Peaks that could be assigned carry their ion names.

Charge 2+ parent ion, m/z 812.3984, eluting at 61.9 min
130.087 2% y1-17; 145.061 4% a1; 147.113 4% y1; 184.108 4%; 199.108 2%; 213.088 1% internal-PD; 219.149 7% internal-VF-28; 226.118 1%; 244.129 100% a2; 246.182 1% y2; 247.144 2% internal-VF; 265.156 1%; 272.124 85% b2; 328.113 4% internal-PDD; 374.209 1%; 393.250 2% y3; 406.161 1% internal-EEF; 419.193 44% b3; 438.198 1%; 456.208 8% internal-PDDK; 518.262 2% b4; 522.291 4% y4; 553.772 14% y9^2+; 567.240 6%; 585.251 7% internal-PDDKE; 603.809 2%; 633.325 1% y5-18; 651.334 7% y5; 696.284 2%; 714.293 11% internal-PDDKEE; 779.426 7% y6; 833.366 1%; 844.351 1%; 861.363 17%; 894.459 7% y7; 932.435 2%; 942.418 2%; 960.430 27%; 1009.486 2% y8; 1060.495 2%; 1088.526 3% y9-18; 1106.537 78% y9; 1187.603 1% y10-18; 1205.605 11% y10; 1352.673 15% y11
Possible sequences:
* [Carbamidomethyl]-DVFVPDDKEEFVK (prob. 0.70)

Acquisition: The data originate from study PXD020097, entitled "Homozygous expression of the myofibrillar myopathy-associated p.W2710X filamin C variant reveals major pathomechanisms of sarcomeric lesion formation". Source organism: Mus musculus. For digestion, trypsin was used. The instrument was Q Exactive.